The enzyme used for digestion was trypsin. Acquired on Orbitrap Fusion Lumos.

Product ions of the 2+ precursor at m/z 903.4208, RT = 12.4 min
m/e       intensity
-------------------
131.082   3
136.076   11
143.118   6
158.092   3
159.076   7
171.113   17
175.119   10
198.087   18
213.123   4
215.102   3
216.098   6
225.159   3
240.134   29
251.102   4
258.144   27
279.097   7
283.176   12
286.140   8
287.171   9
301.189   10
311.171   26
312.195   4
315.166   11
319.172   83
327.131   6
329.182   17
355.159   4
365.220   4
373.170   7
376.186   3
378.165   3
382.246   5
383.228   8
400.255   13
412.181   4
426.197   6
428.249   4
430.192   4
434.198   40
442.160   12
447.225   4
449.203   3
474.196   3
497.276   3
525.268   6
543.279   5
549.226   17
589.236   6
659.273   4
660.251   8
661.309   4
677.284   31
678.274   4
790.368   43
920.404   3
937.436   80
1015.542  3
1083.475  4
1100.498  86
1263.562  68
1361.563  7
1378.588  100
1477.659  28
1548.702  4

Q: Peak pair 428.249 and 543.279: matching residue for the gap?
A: Measured gap 115.030 versus residue mass 115.027: a match to aspartate (D).

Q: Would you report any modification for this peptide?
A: No, nothing to report.

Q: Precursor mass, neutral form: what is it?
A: Neutral mass: 1804.827 Da; formula: (m/z − 1.00728) × 2.

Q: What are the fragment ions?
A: {"y1": 175.119, "y3": 319.172, "y4": 434.198, "y5": 549.226, "y6": 677.284, "y7": 790.368, "y8": 937.436, "y9": 1100.498, "y10": 1263.562, "y11": 1378.588, "y12": 1477.659, "y13": 1548.702, "b2": 171.113, "b3": 258.144, "b4": 329.182, "b5": 428.249, "b6": 543.279, "y1-17": 158.092, "y6-18": 659.273, "y6-17": 660.251, "y8-17": 920.404, "y9-17": 1083.475, "y11-17": 1361.563, "b3-18": 240.134, "b4-18": 311.171, "b6-18": 525.268, "a2": 143.118, "a4": 301.189, "a5": 400.255, "int(SA-28)": 131.082, "int(SA)": 159.076, "int(GSA-18)": 198.087, "int(VD)": 215.102, "int(GSA)": 216.098, "int(DY-28)": 251.102, "int(DY)": 279.097, "int(AVD)": 286.140, "int(GSAV)": 315.166, "int(YY)": 327.131, "int(SAVD)": 373.170, "int(VDY)": 378.165, "int(DYY)": 442.160, "int(AVDY)": 449.203, "Imm-Y": 136.076}

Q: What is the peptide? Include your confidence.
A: LGSAVDYYFIQDDGSR
Certainty: 99%

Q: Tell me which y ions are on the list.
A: y1, y3, y4, y5, y6, y7, y8, y9, y10, y11, y12 and y13.

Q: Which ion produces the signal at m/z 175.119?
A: m/z 175.119 = y1; the last residue (R), charge 1+.